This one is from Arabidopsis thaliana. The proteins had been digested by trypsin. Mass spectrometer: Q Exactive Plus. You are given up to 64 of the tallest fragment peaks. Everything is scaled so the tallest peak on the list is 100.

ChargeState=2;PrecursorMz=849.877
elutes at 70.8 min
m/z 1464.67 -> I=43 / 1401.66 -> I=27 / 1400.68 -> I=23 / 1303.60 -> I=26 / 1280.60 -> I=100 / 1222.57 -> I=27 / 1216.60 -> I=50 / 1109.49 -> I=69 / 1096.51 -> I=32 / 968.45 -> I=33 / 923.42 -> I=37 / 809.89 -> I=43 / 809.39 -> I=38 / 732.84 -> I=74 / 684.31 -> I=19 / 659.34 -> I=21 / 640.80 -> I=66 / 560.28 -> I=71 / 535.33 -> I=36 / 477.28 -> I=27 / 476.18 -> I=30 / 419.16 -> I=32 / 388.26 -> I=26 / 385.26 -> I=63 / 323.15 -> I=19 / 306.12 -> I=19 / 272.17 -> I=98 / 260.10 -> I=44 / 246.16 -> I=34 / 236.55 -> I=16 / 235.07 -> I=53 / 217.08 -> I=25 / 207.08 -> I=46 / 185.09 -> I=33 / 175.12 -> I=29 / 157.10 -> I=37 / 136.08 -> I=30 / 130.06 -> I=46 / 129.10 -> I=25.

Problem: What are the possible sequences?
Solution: M(ox)SPSPSQSM(ox)YADIPR
Reliability: 99%

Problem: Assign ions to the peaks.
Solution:
y11	1280.60
y2	272.17
y13²⁺	732.84
y11²⁺	640.80
y3	385.26
b2	235.07
y11-CH4SO	1216.60
a2	207.08
y13	1464.67
int SP-CO	157.10
int SP	185.09
y8	968.45
b4	419.16
y9	1096.51
Imm-Y	136.08
y1	175.12
y13-CH4SO	1400.68
y12²⁺	684.31

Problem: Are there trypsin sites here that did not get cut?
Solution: The peptide contains none.

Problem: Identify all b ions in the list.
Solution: b2 and b4.

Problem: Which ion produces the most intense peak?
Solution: For m/z 1280.60, the assignment is y11: the last 11 residues (PSQSMYADIPR), charge 1+.

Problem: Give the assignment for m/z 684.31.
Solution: The ion y12²⁺ accounts for m/z 684.31: the last 12 residues (SPSQSMYADIPR), charge 2+.